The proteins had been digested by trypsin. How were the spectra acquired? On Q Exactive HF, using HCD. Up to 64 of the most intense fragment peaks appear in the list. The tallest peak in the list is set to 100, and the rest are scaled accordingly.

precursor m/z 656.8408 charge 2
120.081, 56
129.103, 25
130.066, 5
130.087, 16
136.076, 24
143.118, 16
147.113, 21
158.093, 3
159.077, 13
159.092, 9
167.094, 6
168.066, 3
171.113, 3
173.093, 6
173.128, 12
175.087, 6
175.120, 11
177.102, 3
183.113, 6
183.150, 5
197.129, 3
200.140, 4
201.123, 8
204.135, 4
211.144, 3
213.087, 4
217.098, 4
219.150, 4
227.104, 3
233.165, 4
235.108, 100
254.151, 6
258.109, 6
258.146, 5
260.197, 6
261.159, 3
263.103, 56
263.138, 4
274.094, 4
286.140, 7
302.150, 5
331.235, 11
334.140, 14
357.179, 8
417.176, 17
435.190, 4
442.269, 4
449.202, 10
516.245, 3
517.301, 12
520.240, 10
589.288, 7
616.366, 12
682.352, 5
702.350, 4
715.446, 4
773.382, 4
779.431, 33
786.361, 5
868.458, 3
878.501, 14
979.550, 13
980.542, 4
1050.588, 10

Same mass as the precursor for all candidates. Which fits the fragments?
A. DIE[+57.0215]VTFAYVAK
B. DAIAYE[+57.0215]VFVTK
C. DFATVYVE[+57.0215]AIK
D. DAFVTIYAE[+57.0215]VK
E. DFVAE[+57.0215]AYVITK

C, DFATVYVE[+57.0215]AIK. Ion types: b and y; matched: 1 for A, 2 for B, 12 for C, 4 for D and 3 for E.

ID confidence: 90%
Identified fragments: 235.108 is a2+, 120.081 is imm. F, 263.103 is b2+, 779.431 is y6+, 129.103 is y1-H2O+, 136.076 is imm. Y, 147.113 is y1+, 417.176 is b4-H2O+, 130.087 is y1-NH3+, 334.140 is b3+, 878.501 is y7+, 979.550 is y8+, 517.301 is y4+, 173.128 is TV-CO internal, 616.366 is y5+, 331.235 is y3+, 449.202 is YVE[+57.0215] internal, 520.240 is YVE[+57.0215]A internal, 1050.588 is y9+, 357.179 is VE[+57.0215]A internal, 201.123 is TV internal, 286.140 is VE[+57.0215] internal, 260.197 is y2+, 183.113 is TV-H2O internal, 173.093 is AT internal, 258.109 is E[+57.0215]A internal, 258.146 is VE[+57.0215]-CO internal, 435.190 is b4+, 263.138 is VY internal, 516.245 is b5-H2O+